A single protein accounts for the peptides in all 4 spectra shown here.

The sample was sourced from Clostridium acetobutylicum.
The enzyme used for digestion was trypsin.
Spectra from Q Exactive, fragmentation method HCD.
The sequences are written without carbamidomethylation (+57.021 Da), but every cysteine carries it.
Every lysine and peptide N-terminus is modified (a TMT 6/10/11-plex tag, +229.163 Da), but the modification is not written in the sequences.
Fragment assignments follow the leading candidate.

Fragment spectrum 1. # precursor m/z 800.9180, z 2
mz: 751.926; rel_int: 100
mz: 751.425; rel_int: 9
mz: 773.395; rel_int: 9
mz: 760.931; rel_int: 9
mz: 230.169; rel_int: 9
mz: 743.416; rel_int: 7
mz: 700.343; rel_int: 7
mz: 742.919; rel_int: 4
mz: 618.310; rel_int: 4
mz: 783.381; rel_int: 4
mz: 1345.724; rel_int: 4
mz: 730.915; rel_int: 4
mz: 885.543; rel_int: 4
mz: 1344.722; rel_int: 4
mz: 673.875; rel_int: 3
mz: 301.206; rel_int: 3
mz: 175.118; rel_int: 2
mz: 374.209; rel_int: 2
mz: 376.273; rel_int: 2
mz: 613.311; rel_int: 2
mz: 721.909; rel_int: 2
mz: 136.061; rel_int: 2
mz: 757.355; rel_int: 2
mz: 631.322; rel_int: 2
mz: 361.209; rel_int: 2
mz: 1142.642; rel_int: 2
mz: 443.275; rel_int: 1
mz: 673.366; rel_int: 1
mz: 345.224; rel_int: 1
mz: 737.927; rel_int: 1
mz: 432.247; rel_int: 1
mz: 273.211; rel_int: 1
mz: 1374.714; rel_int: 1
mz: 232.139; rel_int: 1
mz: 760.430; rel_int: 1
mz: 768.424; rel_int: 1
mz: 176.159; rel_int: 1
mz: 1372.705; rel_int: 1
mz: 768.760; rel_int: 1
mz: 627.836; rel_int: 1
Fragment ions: 175.118 [y1]; 232.139 [y2]; 345.224 [y3]; 361.209 [b1]; 432.247 [b2]; 618.310 [b4]; 885.543 [y6-H3PO4]; 443.275 [y6-H3PO4++]; 1142.642 [y9-H3PO4]; 751.926 [p-H3PO4++]; 230.169 [intact tag]
Possible peptides:
#1 MAADNKS[Phospho]LGR - very strong

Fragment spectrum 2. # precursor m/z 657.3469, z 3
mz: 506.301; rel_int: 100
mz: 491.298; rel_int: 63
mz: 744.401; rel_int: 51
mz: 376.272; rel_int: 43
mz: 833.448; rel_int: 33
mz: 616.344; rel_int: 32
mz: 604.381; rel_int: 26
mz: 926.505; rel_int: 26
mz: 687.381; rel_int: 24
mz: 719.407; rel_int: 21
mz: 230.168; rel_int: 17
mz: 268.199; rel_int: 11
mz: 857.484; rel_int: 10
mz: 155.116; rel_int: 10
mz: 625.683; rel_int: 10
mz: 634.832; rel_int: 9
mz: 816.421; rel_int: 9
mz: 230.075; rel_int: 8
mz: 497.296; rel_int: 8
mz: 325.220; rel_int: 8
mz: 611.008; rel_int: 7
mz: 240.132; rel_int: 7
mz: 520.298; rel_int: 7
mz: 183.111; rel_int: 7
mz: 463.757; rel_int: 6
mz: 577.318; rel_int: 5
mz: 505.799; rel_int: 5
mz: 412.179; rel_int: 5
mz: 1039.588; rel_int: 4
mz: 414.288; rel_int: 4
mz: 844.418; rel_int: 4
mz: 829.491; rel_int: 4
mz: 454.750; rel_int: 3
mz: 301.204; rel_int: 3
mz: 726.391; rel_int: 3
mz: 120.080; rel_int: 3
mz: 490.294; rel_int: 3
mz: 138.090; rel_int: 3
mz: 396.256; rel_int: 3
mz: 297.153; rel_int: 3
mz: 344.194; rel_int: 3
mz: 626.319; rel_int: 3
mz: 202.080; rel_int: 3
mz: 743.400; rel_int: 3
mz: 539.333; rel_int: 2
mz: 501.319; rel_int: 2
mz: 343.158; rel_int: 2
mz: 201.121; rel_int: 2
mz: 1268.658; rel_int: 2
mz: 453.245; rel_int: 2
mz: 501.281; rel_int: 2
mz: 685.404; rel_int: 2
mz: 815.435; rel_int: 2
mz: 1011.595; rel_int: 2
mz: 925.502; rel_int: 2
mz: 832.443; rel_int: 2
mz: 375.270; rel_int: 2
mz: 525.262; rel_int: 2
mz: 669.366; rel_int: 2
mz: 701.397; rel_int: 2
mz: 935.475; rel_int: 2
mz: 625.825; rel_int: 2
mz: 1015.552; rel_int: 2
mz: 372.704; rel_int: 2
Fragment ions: 376.272 [y1]; 491.298 [y2]; 604.381 [y3]; 719.407 [y4]; 833.448 [y5]; 301.204 [b1]; 414.288 [b2]; 501.319 [b3]; 616.344 [b4]; 687.381 [b5]; 744.401 [b6]; 857.484 [b7]; 701.397 [y4-H2O]; 815.435 [y5-H2O]; 816.421 [y5-NH3]; 1015.552 [y7-H3PO4]; 669.366 [b5-H2O]; 726.391 [b6-H2O]; 926.505 [b8-H3PO4]; 1039.588 [b9-H3PO4]; 1268.658 [b11-H3PO4]; 829.491 [a7]; 183.111 [int(LS-H2O)]; 201.121 [int(LS)]; 202.080 [int(ND-CO)]; 230.075 [int(ND)]; 343.158 [int(IND)]; 230.168 [intact tag]
Possible peptides:
#1 ALSDAGLS[Phospho]INDIDK - very strong

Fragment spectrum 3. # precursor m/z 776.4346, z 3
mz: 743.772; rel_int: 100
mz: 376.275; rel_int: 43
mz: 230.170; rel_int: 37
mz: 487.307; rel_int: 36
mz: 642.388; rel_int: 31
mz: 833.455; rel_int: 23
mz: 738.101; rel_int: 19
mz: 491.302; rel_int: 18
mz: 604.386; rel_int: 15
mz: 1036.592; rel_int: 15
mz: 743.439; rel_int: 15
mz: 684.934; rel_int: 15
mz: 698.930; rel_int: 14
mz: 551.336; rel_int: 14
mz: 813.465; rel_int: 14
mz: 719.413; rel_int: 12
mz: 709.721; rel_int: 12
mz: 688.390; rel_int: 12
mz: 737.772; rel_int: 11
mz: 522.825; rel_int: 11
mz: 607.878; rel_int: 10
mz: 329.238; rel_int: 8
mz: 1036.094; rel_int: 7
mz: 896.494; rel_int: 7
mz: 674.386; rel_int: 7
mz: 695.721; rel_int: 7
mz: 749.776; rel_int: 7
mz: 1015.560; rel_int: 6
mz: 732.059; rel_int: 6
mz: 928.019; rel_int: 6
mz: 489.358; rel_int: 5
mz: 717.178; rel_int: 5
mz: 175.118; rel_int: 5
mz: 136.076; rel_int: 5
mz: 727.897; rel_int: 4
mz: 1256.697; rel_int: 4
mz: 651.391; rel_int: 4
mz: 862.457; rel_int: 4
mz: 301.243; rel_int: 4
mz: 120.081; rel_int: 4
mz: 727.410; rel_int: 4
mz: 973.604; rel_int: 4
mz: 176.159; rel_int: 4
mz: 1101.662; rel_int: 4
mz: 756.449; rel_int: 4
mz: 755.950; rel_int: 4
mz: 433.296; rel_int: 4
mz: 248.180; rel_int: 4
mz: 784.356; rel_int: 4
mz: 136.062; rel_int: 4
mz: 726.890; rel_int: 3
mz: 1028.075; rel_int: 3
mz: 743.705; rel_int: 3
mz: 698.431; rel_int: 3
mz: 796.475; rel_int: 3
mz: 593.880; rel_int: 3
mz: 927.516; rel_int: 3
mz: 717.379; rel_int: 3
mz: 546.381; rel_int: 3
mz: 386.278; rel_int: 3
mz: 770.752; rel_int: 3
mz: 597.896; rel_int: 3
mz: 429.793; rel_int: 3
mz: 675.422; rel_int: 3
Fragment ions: 376.275 [y1]; 491.302 [y2]; 604.386 [y3]; 719.413 [y4]; 833.455 [y5]; 386.278 [b3++]; 429.793 [b4++]; 973.604 [b5]; 487.307 [b5++]; 522.825 [b6++]; 1101.662 [b7]; 551.336 [b7++]; 607.878 [b8++]; 862.457 [b12++]; 1015.560 [y7-H3PO4]; 1256.697 [y10-H3PO4]; 642.388 [b9-H3PO4++]; 698.930 [b10-H3PO4++]; 755.950 [b11-H3PO4++]; 813.465 [b12-H3PO4++]; 927.516 [b14-H3PO4++]; 743.772 [p-H3PO4+++]; 770.752 [p-NH3+++]; 230.170 [intact tag]; 756.449 [b11-H3PO4++ M+1]; 928.019 [b14-H3PO4++ M+1]
Possible peptides:
#1 KALSDAGLS[Phospho]INDIDK - very strong

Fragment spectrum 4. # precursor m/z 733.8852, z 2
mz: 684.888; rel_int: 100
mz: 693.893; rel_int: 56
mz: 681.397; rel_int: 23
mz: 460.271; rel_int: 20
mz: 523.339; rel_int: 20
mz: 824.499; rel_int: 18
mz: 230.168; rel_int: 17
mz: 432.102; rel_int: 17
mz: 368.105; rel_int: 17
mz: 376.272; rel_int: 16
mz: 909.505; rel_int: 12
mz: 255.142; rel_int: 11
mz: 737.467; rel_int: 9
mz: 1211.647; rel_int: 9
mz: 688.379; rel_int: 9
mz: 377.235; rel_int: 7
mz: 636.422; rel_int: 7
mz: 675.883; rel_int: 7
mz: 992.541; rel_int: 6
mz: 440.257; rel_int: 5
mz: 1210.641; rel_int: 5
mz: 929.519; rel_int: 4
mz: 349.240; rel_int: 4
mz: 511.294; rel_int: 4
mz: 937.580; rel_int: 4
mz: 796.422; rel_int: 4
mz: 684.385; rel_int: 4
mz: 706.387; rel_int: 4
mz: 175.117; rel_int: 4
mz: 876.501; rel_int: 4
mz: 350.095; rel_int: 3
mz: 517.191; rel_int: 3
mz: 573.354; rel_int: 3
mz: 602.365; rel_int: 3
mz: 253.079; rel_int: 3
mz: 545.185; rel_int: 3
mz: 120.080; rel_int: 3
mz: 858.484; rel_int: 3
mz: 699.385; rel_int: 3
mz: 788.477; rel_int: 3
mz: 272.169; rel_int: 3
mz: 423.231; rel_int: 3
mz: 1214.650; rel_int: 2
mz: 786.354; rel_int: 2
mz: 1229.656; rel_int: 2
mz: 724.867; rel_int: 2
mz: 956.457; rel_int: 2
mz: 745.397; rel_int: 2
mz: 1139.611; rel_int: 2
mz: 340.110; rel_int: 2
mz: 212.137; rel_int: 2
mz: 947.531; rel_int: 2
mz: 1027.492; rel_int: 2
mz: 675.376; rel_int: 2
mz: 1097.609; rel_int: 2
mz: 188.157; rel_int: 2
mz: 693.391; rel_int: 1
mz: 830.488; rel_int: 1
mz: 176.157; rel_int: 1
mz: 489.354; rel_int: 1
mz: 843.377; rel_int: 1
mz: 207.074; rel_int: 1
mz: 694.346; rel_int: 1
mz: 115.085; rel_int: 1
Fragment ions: 175.117 [y1]; 272.169 [y2]; 440.257 [y4]; 511.294 [y5]; 681.397 [y7]; 796.422 [y8]; 909.505 [y9]; 377.235 [b1]; 786.354 [b4]; 843.377 [b5]; 956.457 [b6]; 1027.492 [b7]; 255.142 [y2-NH3]; 423.231 [y4-NH3]; 992.541 [y10-H3PO4]; 460.271 [b2-H3PO4]; 573.354 [b3-H3PO4]; 688.379 [b4-H3PO4]; 745.397 [b5-H3PO4]; 858.484 [b6-H3PO4]; 929.519 [b7-H3PO4]; 1097.609 [b9-H3PO4]; 349.240 [a1]; 684.888 [p-H3PO4++]; 724.867 [p-H2O++]; 120.080 [imm. F]; 230.168 [intact tag]
Possible peptides:
#1 FT[Phospho]LDGIAPAPR - very strong

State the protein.
Chaperone protein DnaK (dnaK, P30721).

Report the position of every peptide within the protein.
KALSDAGLSINDIDK (294-308), ALSDAGLSINDIDK (295-308), MAADNKSLGR (419-428), FTLDGIAPAPR (429-439).

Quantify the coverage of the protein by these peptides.
They cover 36 of 615 residues (6%).